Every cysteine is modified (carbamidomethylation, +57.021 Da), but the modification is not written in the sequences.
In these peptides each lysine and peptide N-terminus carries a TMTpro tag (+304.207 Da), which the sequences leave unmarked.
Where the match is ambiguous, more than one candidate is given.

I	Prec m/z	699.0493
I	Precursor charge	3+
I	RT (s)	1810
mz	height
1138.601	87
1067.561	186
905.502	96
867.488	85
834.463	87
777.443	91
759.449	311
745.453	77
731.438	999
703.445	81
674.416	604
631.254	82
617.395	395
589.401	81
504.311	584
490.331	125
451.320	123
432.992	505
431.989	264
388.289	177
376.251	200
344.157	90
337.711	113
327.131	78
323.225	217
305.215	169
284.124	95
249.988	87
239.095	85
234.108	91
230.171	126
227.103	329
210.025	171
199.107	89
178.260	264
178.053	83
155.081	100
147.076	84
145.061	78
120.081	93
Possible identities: {"AQIGGPEAGKSEQSGA": 0.99}
Matched intensity: 64% | Bonds covered: 11 of 15 | From protein: Heat shock protein beta-1 (Hspb1, P14602) | Location: 193-208 | Order not fixed by the main ion series: P6-E7, G9-K10, S11-E12, G15-A16
Annotation: 145.06 (internal SG) | 147.08 (y2) | 155.08 (internal GP) | 199.11 (internal PE-CO) | 227.10 (internal PE) | 234.11 (y3) | 284.12 (internal GPE) | 305.22 (whole tag) | 344.16 (y4-H2O) | 376.25 (b1) | 490.33 (internal GK) | 504.31 (b2) | 589.40 (a3) | 617.40 (b3) | 674.42 (b4) | 703.45 (a5) | 731.44 (b5) | 759.45 (b10++) | 777.44 (internal KSEQ) | 867.49 (b12++) | 1067.56 (y8) | 1138.60 (y9)

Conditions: Sample: Mus musculus. Recorded for this sample: material: heart. Digestion: trypsin. Instrument and fragmentation method: Orbitrap Fusion Lumos, HCD.